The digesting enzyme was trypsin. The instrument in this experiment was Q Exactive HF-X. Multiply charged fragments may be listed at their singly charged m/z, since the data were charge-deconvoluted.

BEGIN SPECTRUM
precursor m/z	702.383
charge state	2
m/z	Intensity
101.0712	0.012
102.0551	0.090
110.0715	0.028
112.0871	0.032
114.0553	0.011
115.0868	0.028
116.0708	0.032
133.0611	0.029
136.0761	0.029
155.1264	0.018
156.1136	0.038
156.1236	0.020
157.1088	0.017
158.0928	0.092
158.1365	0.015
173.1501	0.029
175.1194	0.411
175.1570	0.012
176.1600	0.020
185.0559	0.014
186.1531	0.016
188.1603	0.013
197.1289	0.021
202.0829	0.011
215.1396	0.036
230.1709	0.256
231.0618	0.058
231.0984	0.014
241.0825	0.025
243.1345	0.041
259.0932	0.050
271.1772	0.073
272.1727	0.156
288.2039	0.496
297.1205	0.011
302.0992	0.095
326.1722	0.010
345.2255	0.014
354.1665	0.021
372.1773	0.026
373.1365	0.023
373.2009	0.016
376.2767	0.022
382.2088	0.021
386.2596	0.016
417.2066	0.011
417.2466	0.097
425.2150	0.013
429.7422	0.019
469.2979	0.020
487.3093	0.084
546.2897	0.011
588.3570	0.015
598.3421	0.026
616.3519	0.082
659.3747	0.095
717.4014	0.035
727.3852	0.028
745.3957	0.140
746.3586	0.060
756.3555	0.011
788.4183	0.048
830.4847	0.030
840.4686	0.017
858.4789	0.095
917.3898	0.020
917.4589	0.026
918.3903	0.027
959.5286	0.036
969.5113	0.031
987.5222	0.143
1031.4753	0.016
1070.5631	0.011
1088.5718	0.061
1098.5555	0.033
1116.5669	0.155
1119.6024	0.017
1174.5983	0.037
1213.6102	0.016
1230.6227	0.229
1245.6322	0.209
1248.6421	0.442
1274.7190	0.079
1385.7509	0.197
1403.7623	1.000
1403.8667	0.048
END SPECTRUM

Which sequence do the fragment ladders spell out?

At charge 2+, a precursor m/z of 702.383 gives a neutral mass of 1402.751 Da.

y series (read from the C-terminus; start 19.018, water plus a proton):
y1 175.1194: +156.1016 = R
y2 288.2039: +113.0845 = L/I
y3 417.2466: +129.0427 = E
y4 546.2897: +129.0431 = E
y5 659.3747: +113.0850 = L/I
y6 788.4183: +129.0436 = E
y7 917.4589: +129.0406 = E
y8 1274.7190: +357.2601 = K(+229.16)
Whole peptide (MH+) minus the last y ion: 129.04 = E

b ions, from the N-terminus, starting at a proton (1.007):
b2 487.3093: +486.3020 = maybe E + K(+229.16); order not shown
b3 616.3519: +129.0426 = E
b4 745.3957: +129.0438 = E
b5 858.4789: +113.0832 = L/I
b6 987.5222: +129.0433 = E
b7 1116.5669: +129.0447 = E
From the last b ion to the whole peptide (MH+, less water): 269.18 = maybe L/I + R; order not shown

The spectrum is assigned to EK(tmt)EELEEIR, calculated mass 1402.751 Da. These steps cannot tell L from I.

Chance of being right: 99%
Fragment matches: 102.0551 a1 | 112.0871 imm R-17 | 157.1088 y1-18 | 158.0928 y1-17 | 175.1194 y1 | 230.1709 tag ion | 271.1772 y2-17 | 288.2039 y2 | 354.1665 internal-EEL-18 | 372.1773 internal-EEL | 373.2009 b4^2+ | 417.2466 y3 | 429.7422 b5^2+ | 469.2979 b2-18 | 487.3093 b2 | 546.2897 y4 | 588.3570 a3 | 598.3421 b3-18 | 616.3519 b3 | 659.3747 y5 | 717.4014 a4 | 727.3852 b4-18 | 745.3957 b4 | 788.4183 y6 | 830.4847 a5 | 840.4686 b5-18 | 858.4789 b5 | 917.4589 y7 | 959.5286 a6 | 969.5113 b6-18 | 987.5222 b6 | 1088.5718 a7 | 1098.5555 b7-18 | 1116.5669 b7 | 1274.7190 y8 | 1403.7623 prec